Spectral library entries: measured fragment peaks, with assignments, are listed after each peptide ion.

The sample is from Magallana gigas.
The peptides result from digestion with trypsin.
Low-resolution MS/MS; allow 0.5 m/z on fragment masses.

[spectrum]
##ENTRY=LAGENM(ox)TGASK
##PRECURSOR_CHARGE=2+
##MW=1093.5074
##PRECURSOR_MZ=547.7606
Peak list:
productMz:185.13 rel:14 annotation:b_2
productMz:234.19 rel:8 annotation:y_2
productMz:272.21 rel:11
productMz:304.24 rel:67
productMz:305.23 rel:16
productMz:362.39 rel:11
productMz:419.23 rel:13
productMz:438.04 rel:7
productMz:438.98 rel:9
productMz:446.86 rel:13
productMz:447.97 rel:33
productMz:448.80 rel:8
productMz:455.84 rel:72 annotation:y_9 2+
productMz:463.28 rel:13 annotation:y_5
productMz:474.37 rel:8
productMz:480.31 rel:35
productMz:482.42 rel:10
productMz:483.27 rel:8
productMz:486.38 rel:14
productMz:491.31 rel:54 annotation:y_10 2+
productMz:496.37 rel:9
productMz:503.26 rel:14
productMz:506.74 rel:7
productMz:512.46 rel:12
productMz:513.48 rel:7
productMz:514.66 rel:11
productMz:515.64 rel:19
productMz:516.33 rel:10
productMz:518.75 rel:20
productMz:521.19 rel:14
productMz:525.46 rel:6
productMz:526.46 rel:7
productMz:528.56 rel:11
productMz:529.34 rel:44
productMz:530.27 rel:45
productMz:531.22 rel:7
productMz:534.89 rel:8
productMz:535.87 rel:19
productMz:538.01 rel:98
productMz:538.83 rel:100 annotation:p-H2O 2+
productMz:539.96 rel:12
productMz:570.48 rel:8
productMz:610.13 rel:9
productMz:619.33 rel:8
productMz:637.25 rel:8
productMz:674.30 rel:11
productMz:675.37 rel:8
productMz:678.55 rel:22
productMz:720.14 rel:9
productMz:724.32 rel:39 annotation:y_7
productMz:725.34 rel:10 annotation:y_7 M+1
productMz:729.07 rel:22
productMz:772.29 rel:7 annotation:b_8-H2O
productMz:789.28 rel:59
productMz:790.28 rel:33
productMz:791.30 rel:9
productMz:853.37 rel:7 annotation:y_8
productMz:867.30 rel:9
productMz:894.40 rel:9
productMz:910.36 rel:87 annotation:y_9
productMz:911.35 rel:25 annotation:y_9 M+1
productMz:964.26 rel:13
productMz:965.32 rel:10
productMz:981.39 rel:9 annotation:y_10
Est. probability: 0.99